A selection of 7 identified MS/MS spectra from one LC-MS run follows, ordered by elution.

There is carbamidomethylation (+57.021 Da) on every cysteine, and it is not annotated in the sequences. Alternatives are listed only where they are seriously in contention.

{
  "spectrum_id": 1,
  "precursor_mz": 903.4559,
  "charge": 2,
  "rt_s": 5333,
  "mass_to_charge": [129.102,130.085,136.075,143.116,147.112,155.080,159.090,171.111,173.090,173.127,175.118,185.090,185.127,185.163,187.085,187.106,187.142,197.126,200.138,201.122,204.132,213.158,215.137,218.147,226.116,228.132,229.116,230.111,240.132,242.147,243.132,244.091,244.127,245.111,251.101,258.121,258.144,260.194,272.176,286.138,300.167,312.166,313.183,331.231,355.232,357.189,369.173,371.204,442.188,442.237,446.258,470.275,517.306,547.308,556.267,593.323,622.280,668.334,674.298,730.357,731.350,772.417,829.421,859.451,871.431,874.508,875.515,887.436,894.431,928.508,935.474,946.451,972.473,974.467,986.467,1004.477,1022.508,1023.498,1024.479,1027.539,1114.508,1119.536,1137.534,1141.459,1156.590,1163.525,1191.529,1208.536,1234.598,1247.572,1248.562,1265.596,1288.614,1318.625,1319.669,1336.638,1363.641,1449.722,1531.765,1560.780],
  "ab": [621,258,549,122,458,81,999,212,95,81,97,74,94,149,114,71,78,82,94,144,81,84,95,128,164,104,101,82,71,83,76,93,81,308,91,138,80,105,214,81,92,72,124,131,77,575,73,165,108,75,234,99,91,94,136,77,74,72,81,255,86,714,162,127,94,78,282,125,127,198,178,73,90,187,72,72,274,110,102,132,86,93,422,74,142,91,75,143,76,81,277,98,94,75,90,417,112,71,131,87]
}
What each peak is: 147.112 (y1), 218.147 (y2), 331.231 (y3), 446.258 (y4), 547.308 (y5), 772.417 (y7), 935.474 (y8), 1022.508 (y9), 1137.534 (y10), 1265.596 (y11), 1336.638 (y12), 1449.722 (y13), 171.111 (b2), 357.189 (b3), 470.275 (b4), 871.431 (b8), 129.102 (y1-H2O), 130.085 (y1-NH3), 200.138 (y2-H2O), 201.122 (y2-NH3), 1119.536 (y10-H2O), 1247.572 (y11-H2O), 1248.562 (y11-NH3), 1318.625 (y12-H2O), 1114.508 (b10-NH3), 143.116 (a2), 894.431 (precursor-H2O++), 185.127 (int. IA), 226.116 (int. PQ), 229.116 (int. DL), 230.111 (int. QT), 244.091 (int. QN[+0.9840]), 251.101 (int. SY), 258.121 (int. AW), 272.176 (int. WI-CO), 300.167 (int. WI), 313.183 (int. IAQ), 371.204 (int. AWI), 442.188 (int. PQTD), 136.075 (Imm-Y), 159.090 (Imm-W)
Candidate peptides:
1. VAWIAQN[+0.9840]SYPQTDLAK (confidence 0.98)

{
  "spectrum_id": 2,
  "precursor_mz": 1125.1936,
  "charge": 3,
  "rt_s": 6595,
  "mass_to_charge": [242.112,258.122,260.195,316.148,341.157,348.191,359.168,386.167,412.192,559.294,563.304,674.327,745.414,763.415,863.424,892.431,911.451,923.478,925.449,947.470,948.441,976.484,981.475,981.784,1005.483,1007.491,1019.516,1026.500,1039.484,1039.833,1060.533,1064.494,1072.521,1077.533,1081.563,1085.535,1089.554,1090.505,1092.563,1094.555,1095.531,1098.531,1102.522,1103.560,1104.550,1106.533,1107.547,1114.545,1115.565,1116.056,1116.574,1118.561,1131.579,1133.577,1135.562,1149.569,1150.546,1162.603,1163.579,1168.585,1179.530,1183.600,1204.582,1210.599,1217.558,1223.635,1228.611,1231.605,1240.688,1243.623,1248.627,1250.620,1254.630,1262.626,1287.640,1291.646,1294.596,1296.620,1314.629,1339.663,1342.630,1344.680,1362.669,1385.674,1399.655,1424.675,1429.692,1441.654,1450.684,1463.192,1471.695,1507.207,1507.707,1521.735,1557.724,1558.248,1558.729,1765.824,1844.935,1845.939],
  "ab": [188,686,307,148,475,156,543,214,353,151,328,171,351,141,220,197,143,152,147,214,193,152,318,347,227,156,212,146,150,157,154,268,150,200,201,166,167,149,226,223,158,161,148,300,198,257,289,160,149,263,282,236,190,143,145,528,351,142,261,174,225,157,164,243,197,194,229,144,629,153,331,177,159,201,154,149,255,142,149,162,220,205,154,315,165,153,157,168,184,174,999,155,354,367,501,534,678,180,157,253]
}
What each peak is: 260.195 (y2), 563.304 (y5), 763.415 (y7), 1149.569 (y10), 1248.627 (y11), 1385.674 (y12), 863.424 (y15++), 1106.533 (y19++), 1228.611 (y21++), 1471.695 (y25++), 1507.207 (y26++), 1557.724 (y27++), 258.122 (b2), 359.168 (b3), 745.414 (y7-H2O), 1231.605 (y11-NH3), 1463.192 (y25-NH3++), 341.157 (b3-H2O), 412.192 (b4-H2O), 242.112 (int. GSP), 1507.707 (y26++ isotope)
Candidate peptides:
1. AWTAPEEMMLWRGSPGWHVEQETVSSELK isolated at M+2 (confidence 0.90)

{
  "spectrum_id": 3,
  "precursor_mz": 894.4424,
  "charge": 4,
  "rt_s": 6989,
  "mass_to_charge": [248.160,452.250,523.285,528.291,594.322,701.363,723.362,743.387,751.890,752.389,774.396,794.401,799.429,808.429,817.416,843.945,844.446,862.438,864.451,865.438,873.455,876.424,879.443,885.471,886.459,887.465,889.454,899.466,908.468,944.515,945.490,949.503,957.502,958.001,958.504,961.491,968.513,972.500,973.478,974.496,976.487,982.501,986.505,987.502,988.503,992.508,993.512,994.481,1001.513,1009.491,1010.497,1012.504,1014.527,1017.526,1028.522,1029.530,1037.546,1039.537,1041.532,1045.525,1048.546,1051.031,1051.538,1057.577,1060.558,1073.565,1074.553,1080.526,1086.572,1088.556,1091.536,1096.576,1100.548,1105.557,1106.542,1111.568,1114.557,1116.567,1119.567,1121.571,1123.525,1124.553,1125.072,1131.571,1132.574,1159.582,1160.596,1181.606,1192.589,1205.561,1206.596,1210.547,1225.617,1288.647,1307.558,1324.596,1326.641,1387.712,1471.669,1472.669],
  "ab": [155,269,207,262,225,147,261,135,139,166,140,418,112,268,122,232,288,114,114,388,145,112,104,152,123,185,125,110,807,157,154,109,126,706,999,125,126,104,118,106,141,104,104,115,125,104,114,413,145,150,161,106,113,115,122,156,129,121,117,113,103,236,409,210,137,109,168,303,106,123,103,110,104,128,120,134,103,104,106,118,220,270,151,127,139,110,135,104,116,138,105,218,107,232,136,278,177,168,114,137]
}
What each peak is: 248.160 (y2), 452.250 (y4), 523.285 (y5), 594.322 (y6), 723.362 (y7), 794.401 (y8), 865.438 (y9), 994.481 (y10), 1123.525 (y11), 1210.547 (y12), 1324.596 (y13), 1471.669 (y14), 528.291 (b4), 1159.582 (b10), 1288.647 (b11), 701.363 (b12++), 751.890 (b13++), 808.429 (b14++), 843.945 (b15++), 908.468 (b16++), 958.001 (b17++), 1051.031 (b18++), 1181.606 (b20++), 1307.558 (y13-NH3), 799.429 (b14-H2O++), 899.466 (b16-H2O++), 949.503 (b17-NH3++), 752.389 (b13++ isotope), 844.446 (b15++ isotope), 958.504 (b17++ isotope), 1051.538 (b18++ isotope), 1472.669 (y14 isotope)
Candidate peptides:
1. KYHVPGTRGYELTIAEVWFNSEEAAEAAGFTK isolated at M+3 (confidence 0.98)

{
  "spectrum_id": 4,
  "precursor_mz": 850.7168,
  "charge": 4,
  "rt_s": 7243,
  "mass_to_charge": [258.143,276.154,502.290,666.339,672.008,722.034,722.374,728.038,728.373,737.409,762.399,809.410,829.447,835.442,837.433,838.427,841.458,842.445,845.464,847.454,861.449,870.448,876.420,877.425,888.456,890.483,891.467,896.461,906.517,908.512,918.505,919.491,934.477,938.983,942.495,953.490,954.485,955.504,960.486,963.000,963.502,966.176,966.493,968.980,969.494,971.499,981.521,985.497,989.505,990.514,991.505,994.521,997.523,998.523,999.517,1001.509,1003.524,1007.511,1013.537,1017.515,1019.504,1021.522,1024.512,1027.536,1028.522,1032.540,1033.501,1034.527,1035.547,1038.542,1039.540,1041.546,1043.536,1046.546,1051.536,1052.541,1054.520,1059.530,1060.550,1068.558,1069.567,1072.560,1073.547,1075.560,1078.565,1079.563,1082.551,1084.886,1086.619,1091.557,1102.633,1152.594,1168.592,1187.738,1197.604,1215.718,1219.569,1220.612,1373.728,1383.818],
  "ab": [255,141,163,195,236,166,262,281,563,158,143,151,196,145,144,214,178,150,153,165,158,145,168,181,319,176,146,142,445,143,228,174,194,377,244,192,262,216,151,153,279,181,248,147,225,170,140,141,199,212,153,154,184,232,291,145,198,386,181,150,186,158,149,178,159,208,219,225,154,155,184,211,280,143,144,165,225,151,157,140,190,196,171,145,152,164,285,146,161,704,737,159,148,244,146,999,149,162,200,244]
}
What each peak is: 276.154 (y2), 1086.619 (y8), 1373.728 (y11), 888.456 (y15++), 938.983 (y16++), 1007.511 (y17++), 672.008 (y17+++), 1091.557 (y19++), 728.038 (y19+++), 906.517 (b8), 502.290 (b9++), 1102.633 (b10), 1215.718 (b11), 1383.818 (b13), 963.000 (b18++), 1220.612 (b23++), 1003.524 (b27+++), 258.143 (y2-H2O), 998.523 (y17-H2O++), 1034.527 (y18-NH3++), 1082.551 (y19-H2O++), 954.485 (b18-NH3++), 1032.540 (b20-NH3++), 845.464 (precursor-H2O++++), 728.373 (y19+++ isotope), 963.502 (b18++ isotope)
Candidate peptides:
1. AIISARFFPVLPAHTTSDVGTEELLRWIEK isolated at M+3 (confidence 0.90)

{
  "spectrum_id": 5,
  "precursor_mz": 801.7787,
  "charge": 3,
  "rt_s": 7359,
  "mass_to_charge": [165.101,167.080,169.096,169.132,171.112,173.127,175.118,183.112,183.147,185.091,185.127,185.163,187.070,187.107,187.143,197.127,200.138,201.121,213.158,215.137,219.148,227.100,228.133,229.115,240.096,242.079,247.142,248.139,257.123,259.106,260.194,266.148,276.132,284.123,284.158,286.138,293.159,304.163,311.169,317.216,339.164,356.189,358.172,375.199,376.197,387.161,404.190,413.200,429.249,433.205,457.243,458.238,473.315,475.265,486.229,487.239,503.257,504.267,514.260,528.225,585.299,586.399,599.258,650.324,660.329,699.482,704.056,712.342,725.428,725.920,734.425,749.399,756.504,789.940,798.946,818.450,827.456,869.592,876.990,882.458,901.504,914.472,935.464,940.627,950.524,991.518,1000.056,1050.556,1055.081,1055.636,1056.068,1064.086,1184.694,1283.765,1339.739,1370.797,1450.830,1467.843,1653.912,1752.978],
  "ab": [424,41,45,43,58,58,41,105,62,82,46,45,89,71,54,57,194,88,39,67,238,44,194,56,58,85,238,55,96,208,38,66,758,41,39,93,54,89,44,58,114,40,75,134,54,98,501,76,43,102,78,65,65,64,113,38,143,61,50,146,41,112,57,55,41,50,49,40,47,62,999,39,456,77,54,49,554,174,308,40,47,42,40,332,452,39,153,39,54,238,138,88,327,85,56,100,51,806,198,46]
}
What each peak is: 260.194 (y2), 317.216 (y3), 473.315 (y4), 586.399 (y5), 699.482 (y6), 756.504 (y7), 869.592 (y8), 940.627 (y9), 1184.694 (y11), 1283.765 (y12), 1370.797 (y13), 1467.843 (y14), 734.425 (y14++), 798.946 (y15++), 1653.912 (y16), 827.456 (y16++), 1752.978 (y17), 876.990 (y17++), 950.524 (y18++), 1000.056 (y19++), 1064.086 (y20++), 276.132 (b2), 404.190 (b3), 503.257 (b4), 650.324 (b5), 749.399 (b6), 935.464 (b8), 1450.830 (y14-NH3), 789.940 (y15-H2O++), 818.450 (y16-H2O++), 1055.081 (y20-H2O++), 259.106 (b2-NH3), 387.161 (b3-NH3), 486.229 (b4-NH3), 248.139 (a2), 376.197 (a3), 475.265 (a4), 167.080 (int. PS-H2O), 169.096 (int. SV-H2O), 171.112 (int. IG), 185.091 (int. PS), 185.127 (int. AI), 187.070 (int. GE), 187.107 (int. SV), 200.138 (int. QV-CO), 201.121 (int. VE-CO), 219.148 (int. VF-CO), 227.100 (int. EP), 228.133 (int. QV), 229.115 (int. VE), 247.142 (int. VF), 257.123 (int. QQ), 266.148 (int. PSV-H2O), 284.123 (int. GEP), 284.158 (int. PSV), 286.138 (int. VGE), 304.163 (int. FVG), 356.189 (int. QQV), 375.199 (int. QVF), 413.200 (int. EPSV), 433.205 (int. FVGE), 528.225 (int. PSVED)
Candidate peptides:
1. FQQVFVGEPSVEDAIGILRGLK isolated at M+1 (confidence 0.99)

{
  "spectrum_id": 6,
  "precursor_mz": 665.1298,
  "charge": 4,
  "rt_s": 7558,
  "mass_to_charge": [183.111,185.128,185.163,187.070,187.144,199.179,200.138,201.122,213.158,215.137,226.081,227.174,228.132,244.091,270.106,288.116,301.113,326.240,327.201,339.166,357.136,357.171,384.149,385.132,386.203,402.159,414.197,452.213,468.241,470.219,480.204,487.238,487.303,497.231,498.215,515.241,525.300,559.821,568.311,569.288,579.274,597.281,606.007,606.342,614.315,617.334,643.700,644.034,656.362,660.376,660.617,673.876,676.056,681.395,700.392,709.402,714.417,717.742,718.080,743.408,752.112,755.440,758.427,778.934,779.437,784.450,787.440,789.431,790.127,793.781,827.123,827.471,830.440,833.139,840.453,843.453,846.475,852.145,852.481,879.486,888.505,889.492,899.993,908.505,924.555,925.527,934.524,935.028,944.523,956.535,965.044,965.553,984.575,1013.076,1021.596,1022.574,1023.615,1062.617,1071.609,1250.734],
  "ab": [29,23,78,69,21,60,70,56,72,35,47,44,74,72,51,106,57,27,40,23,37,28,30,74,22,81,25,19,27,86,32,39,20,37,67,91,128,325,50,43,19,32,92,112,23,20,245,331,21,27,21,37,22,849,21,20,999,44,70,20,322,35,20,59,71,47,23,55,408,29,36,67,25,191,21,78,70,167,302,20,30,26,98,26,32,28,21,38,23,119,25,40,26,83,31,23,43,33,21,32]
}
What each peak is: 215.137 (y6+++), 559.821 (y10++), 617.334 (y11++), 673.876 (y12++), 787.440 (y14++), 525.300 (y14+++), 568.311 (y15+++), 908.505 (y16++), 606.007 (y16+++), 965.044 (y17++), 643.700 (y17+++), 1021.596 (y18++), 681.395 (y18+++), 714.417 (y19+++), 752.112 (y20+++), 790.127 (y21+++), 833.139 (y22+++), 852.145 (y23+++), 288.116 (b3), 402.159 (b4), 515.241 (b5), 614.315 (b6), 789.431 (y7-NH3), 888.505 (y8-NH3), 743.408 (y13-NH3++), 778.934 (y14-NH3++), 843.453 (y15-NH3++), 899.993 (y16-NH3++), 956.535 (y17-NH3++), 1013.076 (y18-NH3++), 1062.617 (y19-NH3++), 270.106 (b3-H2O), 384.149 (b4-H2O), 385.132 (b4-NH3), 497.231 (b5-H2O), 498.215 (b5-NH3), 597.281 (b6-NH3), 185.128 (int. LA), 185.163 (int. LV-CO), 187.070 (int. GE), 199.179 (int. IL-CO), 200.138 (int. NL-CO), 213.158 (int. LV), 226.081 (int. EN-H2O), 227.174 (int. IL), 228.132 (int. NL), 244.091 (int. EN), 301.113 (int. GEN), 326.240 (int. LVI), 327.201 (int. NLV), 414.197 (int. GENL), 606.342 (y16+++ isotope), 644.034 (y17+++ isotope), 779.437 (y14-NH3++ isotope), 852.481 (y23+++ isotope), 965.553 (y17++ isotope)
Candidate peptides:
1. TGENLVILLEARLDNVVYRAGLAR isolated at M+2 (confidence 0.99)

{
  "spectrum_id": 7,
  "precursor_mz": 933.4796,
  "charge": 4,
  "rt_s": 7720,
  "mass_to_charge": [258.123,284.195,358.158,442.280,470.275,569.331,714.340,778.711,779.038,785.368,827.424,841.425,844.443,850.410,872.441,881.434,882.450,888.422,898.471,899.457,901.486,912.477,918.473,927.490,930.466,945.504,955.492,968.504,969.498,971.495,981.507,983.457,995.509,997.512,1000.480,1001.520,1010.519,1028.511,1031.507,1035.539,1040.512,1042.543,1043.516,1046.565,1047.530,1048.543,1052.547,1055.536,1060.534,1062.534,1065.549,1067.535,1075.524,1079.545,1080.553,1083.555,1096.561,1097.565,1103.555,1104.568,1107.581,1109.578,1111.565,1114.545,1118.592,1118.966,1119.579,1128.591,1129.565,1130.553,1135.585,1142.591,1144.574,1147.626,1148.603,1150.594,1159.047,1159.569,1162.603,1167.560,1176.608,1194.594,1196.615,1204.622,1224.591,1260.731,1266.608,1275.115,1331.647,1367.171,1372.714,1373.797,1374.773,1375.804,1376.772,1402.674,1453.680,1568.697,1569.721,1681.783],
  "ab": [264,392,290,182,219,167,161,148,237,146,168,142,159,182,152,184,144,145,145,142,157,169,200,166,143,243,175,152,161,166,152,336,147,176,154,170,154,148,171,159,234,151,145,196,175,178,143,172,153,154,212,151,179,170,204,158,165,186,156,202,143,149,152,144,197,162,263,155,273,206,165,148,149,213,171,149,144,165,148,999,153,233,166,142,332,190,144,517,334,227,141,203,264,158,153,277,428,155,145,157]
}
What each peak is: 1065.549 (y8), 1194.594 (y9), 1453.680 (y12), 1568.697 (y13), 1681.783 (y14), 983.457 (y16++), 1075.524 (y18++), 1167.560 (y20++), 778.711 (y20+++), 1224.591 (y21++), 1275.115 (y22++), 850.410 (y22+++), 1331.647 (y23++), 1367.171 (y24++), 1402.674 (y25++), 284.195 (b3), 470.275 (b4), 827.424 (b7), 1047.530 (y8-H2O), 1048.543 (y8-NH3), 1159.047 (y20-NH3++), 1266.608 (y22-NH3++), 442.280 (a4), 358.158 (int. VEE), 779.038 (y20+++ isotope)
Candidate peptides:
1. VIAWVEEVAALTNPSAIHFLDGSDEEYERLVEK isolated at M+1 (confidence 0.90)

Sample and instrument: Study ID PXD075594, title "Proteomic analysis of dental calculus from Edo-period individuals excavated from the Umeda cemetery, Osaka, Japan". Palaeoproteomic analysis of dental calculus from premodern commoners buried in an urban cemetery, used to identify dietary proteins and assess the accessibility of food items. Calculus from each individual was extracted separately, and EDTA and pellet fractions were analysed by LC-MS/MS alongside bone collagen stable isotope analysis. Sample details: organism: Homo sapiens; material: dental calculus (archaeological). The digesting enzyme was trypsin. Setup: Q Exactive Plus, HCD.